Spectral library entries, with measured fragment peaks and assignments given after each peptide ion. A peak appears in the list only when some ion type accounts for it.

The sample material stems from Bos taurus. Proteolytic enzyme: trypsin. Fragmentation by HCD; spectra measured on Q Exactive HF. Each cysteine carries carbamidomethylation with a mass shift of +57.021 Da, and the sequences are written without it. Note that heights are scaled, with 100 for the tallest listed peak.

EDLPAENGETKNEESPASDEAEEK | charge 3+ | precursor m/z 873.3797
141.102 Th / 12.3 "int(PA-CO)"
147.113 Th / 5.3 "y1+"
169.097 Th / 18.1 "int(PA)"
217.081 Th / 11.8 "a2+"
227.066 Th / 30.7 "b2-H2O+"
230.150 Th / 4.1 "int(TK)"
245.076 Th / 100.0 "b2+"
256.127 Th / 3.6 "int(SPA)"
258.145 Th / 5.5 "y2-H2O+"
276.154 Th / 13.2 "y2+"
298.139 Th / 20.0 "int(PAE)"
340.148 Th / 7.4 "b3-H2O+"
358.161 Th / 17.5 "b3+"
371.154 Th / 4.9 "int(PASD)"
373.132 Th / 3.5 "int(NEE)"
405.199 Th / 3.6 "y3+"
412.182 Th / 9.7 "int(PAEN)"
437.202 Th / 9.4 "b4-H2O+"
455.208 Th / 4.1 "b4+"
476.232 Th / 9.7 "y4+"
488.217 Th / 11.8 "y9++"
508.237 Th / 4.7 "b5-H2O+"
598.242 Th / 7.5 "int(PAENGE)"
605.276 Th / 12.2 "y5+"
655.294 Th / 4.1 "b6+"
720.303 Th / 7.7 "y6+"
754.325 Th / 8.0 "y21+++"
807.340 Th / 20.2 "y7+"
878.373 Th / 9.1 "y8+"
925.407 Th / 4.1 "y17++"
975.425 Th / 59.4 "y9+"
982.408 Th / 4.5 "y18++"
1046.925 Th / 3.7 "y19++"
1062.462 Th / 30.9 "y10+"
1082.462 Th / 3.6 "y20++"
1130.992 Th / 25.3 "y21++"
1191.485 Th / 9.4 "y11+"
1434.604 Th / 5.2 "y13+"
Certainty: 99%